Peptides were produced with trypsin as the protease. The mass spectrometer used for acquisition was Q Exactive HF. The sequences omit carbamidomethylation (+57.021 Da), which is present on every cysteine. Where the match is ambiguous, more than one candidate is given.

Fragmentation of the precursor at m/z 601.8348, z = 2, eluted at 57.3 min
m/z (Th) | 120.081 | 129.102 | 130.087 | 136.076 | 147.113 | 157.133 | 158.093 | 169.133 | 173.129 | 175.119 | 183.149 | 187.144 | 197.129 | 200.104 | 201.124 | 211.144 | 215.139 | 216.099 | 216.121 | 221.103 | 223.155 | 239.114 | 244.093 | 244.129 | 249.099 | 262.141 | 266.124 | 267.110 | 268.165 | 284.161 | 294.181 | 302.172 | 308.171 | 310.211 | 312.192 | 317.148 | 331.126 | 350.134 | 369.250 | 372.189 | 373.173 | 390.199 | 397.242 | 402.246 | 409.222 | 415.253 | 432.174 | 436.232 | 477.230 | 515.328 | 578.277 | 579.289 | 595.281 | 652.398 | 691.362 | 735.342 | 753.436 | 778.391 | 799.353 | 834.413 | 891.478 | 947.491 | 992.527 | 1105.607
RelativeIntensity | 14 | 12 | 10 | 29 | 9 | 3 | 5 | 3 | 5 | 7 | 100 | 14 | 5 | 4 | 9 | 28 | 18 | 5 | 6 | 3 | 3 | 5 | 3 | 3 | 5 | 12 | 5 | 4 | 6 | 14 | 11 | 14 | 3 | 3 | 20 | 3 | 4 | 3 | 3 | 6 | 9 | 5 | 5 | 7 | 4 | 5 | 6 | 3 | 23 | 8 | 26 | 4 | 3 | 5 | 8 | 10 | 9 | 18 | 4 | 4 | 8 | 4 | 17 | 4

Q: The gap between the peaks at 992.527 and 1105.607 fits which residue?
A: Between the peaks lies a gap of 113.080, matching leucine or isoleucine (L/I), for which the residue mass is 113.084.

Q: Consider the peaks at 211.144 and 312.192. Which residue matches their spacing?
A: Delta = 101.048; match: threonine (T) (residue mass 101.048).

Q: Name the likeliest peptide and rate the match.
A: PITLSITSQDK
Posterior probability: 0.99
Competing matches: none

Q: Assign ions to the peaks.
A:
  129.102 y1-H2O
  130.087 y1-NH3
  147.113 y1
  173.129 int. LS-CO
  183.149 a2
  187.144 int. IT-CO
  197.129 int. IT-H2O
  201.124 int. LS
  211.144 b2
  215.139 int. IT
  216.099 int. SQ
  244.093 int. QD
  244.129 y2-H2O
  262.141 y2
  284.161 int. TLS-H2O
  294.181 b3-H2O
  302.172 int. TLS
  312.192 b3
  317.148 int. TSQ
  331.126 int. SQD
  372.189 y3-H2O
  373.173 y3-NH3
  390.199 y3
  415.253 int. ITLS
  432.174 int. TSQD
  477.230 y4
  578.277 y5
  691.362 y6
  778.391 y7
  891.478 y8
  992.527 y9
  1105.607 y10

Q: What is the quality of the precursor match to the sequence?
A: The theoretical m/z is 601.8350, which gives an error of -0.3 ppm.

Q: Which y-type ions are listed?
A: y1, y2, y3, y4, y5, y6, y7, y8, y9 and y10.

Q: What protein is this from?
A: Lipoprotein (PMI0112, B4EU50, Proteus mirabilis), residues 42 to 52.